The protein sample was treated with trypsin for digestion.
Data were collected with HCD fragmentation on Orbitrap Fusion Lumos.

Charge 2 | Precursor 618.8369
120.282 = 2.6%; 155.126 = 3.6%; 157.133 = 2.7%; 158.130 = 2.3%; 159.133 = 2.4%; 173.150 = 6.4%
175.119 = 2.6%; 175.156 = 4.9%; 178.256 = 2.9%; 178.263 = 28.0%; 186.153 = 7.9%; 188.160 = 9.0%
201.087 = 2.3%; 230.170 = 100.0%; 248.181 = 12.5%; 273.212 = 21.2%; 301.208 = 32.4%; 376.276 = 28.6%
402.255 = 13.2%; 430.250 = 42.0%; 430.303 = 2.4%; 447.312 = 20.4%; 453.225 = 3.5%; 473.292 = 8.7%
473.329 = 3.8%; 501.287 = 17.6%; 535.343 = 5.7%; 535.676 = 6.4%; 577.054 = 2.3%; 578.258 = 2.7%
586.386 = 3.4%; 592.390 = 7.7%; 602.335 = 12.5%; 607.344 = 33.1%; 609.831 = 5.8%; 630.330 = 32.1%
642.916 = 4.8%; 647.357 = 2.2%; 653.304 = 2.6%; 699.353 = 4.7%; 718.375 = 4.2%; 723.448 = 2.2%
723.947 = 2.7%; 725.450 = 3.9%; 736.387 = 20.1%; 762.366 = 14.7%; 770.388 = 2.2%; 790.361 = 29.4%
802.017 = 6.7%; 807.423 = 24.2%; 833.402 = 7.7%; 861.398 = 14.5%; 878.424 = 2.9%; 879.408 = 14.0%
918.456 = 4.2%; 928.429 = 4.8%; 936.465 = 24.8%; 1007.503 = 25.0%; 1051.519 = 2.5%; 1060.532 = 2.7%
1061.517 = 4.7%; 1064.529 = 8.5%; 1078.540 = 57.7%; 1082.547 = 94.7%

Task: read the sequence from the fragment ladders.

Charge 2+ and m/z 618.8369 put the neutral mass of the precursor at 1235.659 Da.

y ladder as read from the C-terminus, with water plus a proton (19.018) as the base:
y1 376.276: +357.258 = K(+229.16)
y2 447.312: +71.036 = A
y3 607.344: +160.032 = C(+57.02)
y4 736.387: +129.043 = E
y5 807.423: +71.036 = A
y6 936.465: +129.042 = E
Taking the last y ion from MH+ leaves 300.20 = A with the terminal +229.16

b series (read from the N-terminus; start 1.007, a proton):
b1 301.208: +300.201 = A with the terminal +229.16
b2 430.250: +129.042 = E
b3 501.287: +71.037 = A
b4 630.330: +129.043 = E
b5 790.361: +160.031 = C(+57.02)
b6 861.398: +71.037 = A
Going from the last b ion to the whole peptide (MH+ minus water): 357.26 = K(+229.16)

Peptide matched to the spectrum: [TMT6plex]-AEAEC[Carbamidomethyl]AK[TMT6plex], computed mass 1235.659 Da.

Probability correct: 0.99
Ion assignments:
tag ion	230.170
b(2)	430.250
y(3)	607.344
b(1)	301.208
b(4)	630.330
b(5)	790.361
y(1)	376.276
y(6)	936.465
y(5)	807.423
a(1)	273.212
y(2)	447.312
y(4)	736.387
b(3)	501.287
a(5)	762.366
b(6)	861.398
a(2)	402.255
a(4)	602.335
a(3)	473.292
a(6)	833.402
prec-H2O^2	609.831
y(6)-H2O	918.456
y(4)-H2O	718.375
internal-EA	201.087